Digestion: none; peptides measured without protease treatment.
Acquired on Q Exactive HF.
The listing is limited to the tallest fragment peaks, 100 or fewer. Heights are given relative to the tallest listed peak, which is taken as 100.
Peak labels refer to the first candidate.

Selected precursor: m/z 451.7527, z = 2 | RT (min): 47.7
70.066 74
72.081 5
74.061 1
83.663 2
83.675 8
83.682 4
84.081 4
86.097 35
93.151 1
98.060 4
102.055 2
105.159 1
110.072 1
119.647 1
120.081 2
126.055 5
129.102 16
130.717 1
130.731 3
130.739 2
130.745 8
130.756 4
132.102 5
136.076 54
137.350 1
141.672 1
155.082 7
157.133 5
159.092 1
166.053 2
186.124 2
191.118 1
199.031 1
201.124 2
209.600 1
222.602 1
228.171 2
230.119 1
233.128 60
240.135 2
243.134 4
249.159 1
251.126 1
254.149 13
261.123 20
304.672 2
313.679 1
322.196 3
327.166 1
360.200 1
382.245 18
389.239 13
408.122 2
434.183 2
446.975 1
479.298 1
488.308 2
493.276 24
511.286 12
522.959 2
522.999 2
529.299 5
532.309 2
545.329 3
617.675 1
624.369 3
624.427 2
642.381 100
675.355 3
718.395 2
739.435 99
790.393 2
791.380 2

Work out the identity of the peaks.
y6: 642.38
y7: 739.44
imm P: 70.07
a2: 233.13
imm Y: 136.08
imm L/I: 86.10
b2: 261.12
int. PGVK: 382.25
int. PGV: 254.15
y3: 389.24
int. PGVKE: 511.29
int. PG: 155.08
y1: 132.10
imm V: 72.08
y2-H2O: 243.13
imm K-NH3: 84.08
y6-H2O: 624.37
y5: 545.33
int. VK: 228.17
y4: 488.31
imm E: 102.06
int. PPGVK: 479.30

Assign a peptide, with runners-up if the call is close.
YPPGVKEI
Match confidence: 99%
Not ruled out: none